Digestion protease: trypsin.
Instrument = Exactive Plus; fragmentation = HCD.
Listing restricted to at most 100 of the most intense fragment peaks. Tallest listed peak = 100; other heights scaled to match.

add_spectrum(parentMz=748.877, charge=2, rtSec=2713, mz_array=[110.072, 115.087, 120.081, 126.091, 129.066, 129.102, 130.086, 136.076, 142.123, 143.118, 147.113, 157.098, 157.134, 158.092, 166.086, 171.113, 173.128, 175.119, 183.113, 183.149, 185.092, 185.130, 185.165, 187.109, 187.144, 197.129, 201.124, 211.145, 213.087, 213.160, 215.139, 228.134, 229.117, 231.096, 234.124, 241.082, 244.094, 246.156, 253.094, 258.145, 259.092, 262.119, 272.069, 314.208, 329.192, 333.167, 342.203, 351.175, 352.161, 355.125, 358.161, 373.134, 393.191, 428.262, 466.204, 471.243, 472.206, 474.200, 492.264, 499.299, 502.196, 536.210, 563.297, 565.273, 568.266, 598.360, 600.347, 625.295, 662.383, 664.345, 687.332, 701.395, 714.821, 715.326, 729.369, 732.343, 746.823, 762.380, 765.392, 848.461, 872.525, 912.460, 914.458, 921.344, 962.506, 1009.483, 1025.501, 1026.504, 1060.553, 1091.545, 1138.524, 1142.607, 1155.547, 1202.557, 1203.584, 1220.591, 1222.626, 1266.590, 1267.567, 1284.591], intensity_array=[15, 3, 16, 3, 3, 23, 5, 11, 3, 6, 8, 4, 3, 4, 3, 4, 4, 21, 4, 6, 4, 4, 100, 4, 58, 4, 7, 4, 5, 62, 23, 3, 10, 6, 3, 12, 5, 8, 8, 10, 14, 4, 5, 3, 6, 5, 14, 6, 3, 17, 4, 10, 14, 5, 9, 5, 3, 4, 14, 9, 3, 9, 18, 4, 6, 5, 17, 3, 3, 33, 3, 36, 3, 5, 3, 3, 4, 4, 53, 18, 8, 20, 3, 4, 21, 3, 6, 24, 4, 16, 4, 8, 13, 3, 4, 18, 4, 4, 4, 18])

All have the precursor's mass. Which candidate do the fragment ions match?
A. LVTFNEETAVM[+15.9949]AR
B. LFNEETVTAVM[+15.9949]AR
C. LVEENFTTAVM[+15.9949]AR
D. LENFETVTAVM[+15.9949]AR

Selected: C, LVEENFTTAVM[+15.9949]AR. How many b and y ions match? 9 for A, 6 for B, 14 for C and 6 for D.

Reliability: 99%
Interpreted peaks:
- 175.12: y1
- 246.16: y2
- 393.19: y3
- 492.26: y4
- 563.30: y5
- 664.35: y6
- 765.39: y7
- 912.46: y8
- 1026.50: y9
- 1155.55: y10
- 1284.59: y11
- 213.16: b2
- 342.20: b3
- 471.24: b4
- 158.09: y1-NH3
- 329.19: y3-CH4SO
- 428.26: y4-CH4SO
- 499.30: y5-CH4SO
- 600.35: y6-CH4SO
- 701.40: y7-CH4SO
- 848.46: y8-CH4SO
- 962.51: y9-CH4SO
- 1009.48: y9-NH3
- 1091.55: y10-CH4SO
- 1138.52: y10-NH3
- 1220.59: y11-CH4SO
- 1266.59: y11-H2O
- 1267.57: y11-NH3
- 568.27: b5-NH3
- 715.33: b6-NH3
- 185.17: a2
- 314.21: a3
- 143.12: internal AV-CO
- 171.11: internal AV
- 201.12: internal VE-CO
- 229.12: internal VE
- 231.10: internal EE-CO
- 234.12: internal NF-CO
- 241.08: internal EE-H2O
- 244.09: internal EN
- 259.09: internal EE
- 262.12: internal NF
- 355.13: internal EEN-H2O
- 358.16: internal VEE
- 373.13: internal EEN
- 472.21: internal VEEN
- 120.08: immonium F